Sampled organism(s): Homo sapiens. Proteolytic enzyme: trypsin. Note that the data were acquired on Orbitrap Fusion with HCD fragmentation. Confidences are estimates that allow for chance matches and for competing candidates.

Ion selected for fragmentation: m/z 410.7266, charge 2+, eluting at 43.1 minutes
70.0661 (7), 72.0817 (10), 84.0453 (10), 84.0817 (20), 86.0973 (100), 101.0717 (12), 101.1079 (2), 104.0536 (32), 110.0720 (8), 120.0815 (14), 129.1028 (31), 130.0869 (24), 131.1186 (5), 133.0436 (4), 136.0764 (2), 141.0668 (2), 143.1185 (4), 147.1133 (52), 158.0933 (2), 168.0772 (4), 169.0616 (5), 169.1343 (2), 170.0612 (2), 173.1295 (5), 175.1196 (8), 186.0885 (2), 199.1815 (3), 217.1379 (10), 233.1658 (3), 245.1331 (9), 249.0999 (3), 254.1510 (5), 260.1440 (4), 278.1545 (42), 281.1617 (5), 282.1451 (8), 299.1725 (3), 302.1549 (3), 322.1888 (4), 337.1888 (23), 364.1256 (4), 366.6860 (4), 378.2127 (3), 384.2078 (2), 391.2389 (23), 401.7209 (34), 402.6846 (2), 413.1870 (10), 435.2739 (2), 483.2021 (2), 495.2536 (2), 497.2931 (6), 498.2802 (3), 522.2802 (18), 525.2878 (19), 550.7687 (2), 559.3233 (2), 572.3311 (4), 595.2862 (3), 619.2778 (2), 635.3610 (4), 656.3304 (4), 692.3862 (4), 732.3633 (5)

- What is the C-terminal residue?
  That is lysine (K).

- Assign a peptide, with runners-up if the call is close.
  QGLMIMK (0.99)

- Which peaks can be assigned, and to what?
  147.1133 is y1 | 278.1545 is y2 | 391.2389 is y3 | 522.2802 is y4 | 635.3610 is y5 | 692.3862 is y6 | 186.0885 is b2 | 299.1725 is b3 | 129.1028 is y1-H2O | 130.0869 is y1-NH3 | 260.1440 is y2-H2O | 168.0772 is b2-H2O | 169.0616 is b2-NH3 | 281.1617 is b3-H2O | 282.1451 is b3-NH3 | 413.1870 is b4-NH3 | 525.2878 is b5-H2O | 656.3304 is b6-H2O | 101.0717 is a1 | 158.0933 is a2 | 401.7209 is precursor-H2O 2+ | 217.1379 is internal-LM-CO | 245.1331 is internal-LM | 302.1549 is internal-GLM | 84.0453 is immonium Q-NH3 | 84.0817 is immonium K-NH3 | 86.0973 is immonium L/I | 101.1079 is immonium K | 104.0536 is immonium M

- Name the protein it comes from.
  Receptor-interacting serine/threonine-protein kinase 1 (RIPK1, Q13546), residues 39 to 45.

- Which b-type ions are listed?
  b2 and b3.

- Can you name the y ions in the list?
  y1, y2, y3, y4, y5 and y6.

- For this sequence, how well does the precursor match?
  Calculated m/z: 410.7246; error: +4.8 ppm.